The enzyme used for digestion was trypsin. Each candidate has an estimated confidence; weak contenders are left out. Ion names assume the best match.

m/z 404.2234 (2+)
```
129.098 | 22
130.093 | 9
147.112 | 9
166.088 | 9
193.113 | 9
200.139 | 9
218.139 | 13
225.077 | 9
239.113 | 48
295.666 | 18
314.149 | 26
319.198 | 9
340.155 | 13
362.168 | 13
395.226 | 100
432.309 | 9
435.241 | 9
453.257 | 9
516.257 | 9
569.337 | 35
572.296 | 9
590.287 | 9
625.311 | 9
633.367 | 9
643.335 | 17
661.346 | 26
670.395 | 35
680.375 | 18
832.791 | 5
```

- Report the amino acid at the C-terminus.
  K = lysine.

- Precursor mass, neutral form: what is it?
  806.432 Da [(m/z − 1.00728) × 2].

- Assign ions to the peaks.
  147.112 y1
200.139 y2-H2O
239.113 b2
295.666 b5 2+
319.198 y3
395.226 precursor-H2O 2+
569.337 y5
572.296 b5-H2O
590.287 b5
643.335 b6-H2O
661.346 b6
670.395 y6

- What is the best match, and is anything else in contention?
  1. HTHITAK 0.98

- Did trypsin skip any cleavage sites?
  No missed cleavages.

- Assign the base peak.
  It is precursor-H2O 2+ at m/z 395.226: the whole peptide after loss of water.

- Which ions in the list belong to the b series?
  b2, b5 and b6.